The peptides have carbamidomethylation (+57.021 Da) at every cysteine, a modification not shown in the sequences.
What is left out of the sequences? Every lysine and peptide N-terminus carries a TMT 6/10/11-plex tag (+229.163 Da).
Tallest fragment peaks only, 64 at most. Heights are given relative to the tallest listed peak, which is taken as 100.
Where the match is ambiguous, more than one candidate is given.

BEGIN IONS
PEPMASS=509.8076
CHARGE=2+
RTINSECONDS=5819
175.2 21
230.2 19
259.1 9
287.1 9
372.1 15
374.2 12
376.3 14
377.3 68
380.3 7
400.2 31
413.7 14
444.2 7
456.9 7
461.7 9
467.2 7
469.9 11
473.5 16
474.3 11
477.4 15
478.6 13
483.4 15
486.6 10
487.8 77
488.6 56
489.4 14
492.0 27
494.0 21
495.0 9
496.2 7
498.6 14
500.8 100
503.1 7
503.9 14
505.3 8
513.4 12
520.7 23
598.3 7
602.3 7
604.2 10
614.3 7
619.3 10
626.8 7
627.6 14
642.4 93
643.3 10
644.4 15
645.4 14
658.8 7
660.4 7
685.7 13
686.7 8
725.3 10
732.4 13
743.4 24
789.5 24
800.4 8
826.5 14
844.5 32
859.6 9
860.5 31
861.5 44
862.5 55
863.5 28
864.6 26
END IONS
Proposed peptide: GLIETTR, almost certain
Modified residues: only the fixed ones
Molecular formula: C41[13C]4H80N11[15N]O14
Theoretical neutral mass: 1017.6021 Da
Precursor error: -1.5 ppm
Intensity explained: 36%
Bonds covered: 6 of 6
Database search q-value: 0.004
Protein match: Enoyl Coenzyme A hydratase domain containing 2 (Predicted), isoform CRA_a (Echdc2, A6JYU2)
Protein positions: 163-169
Taxon: Rattus norvegicus
Neutral mass: 1017.601 Da
Cleavage: one end was not made by the enzyme
Stretches of unproven order: none
Ions assigned:
175.2 → y1
259.1 → a1 or y2-NH3
287.1 → b1
377.3 → y3
400.2 → b2
500.8 → parent-H2O++
513.4 → b3
602.3 → y5-NH3
614.3 → a4
619.3 → y5
642.4 → b4
643.3 → b4 M+1
732.4 → y6
743.4 → b5
826.5 → b6-H2O
844.5 → b6

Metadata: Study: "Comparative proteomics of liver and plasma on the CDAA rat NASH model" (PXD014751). Origin (species): Rattus norvegicus. Sample conditions: strain: Han Wistar (RjHan:WI); time: 12 weeks on diet; diet: CDAA and CSAA animals mixed in one TMT plex. Cleaved with trypsin. The measurements used Orbitrap Fusion Lumos as the mass spectrometer and CID for fragmentation. Expect fragment mass errors of up to 0.5 m/z.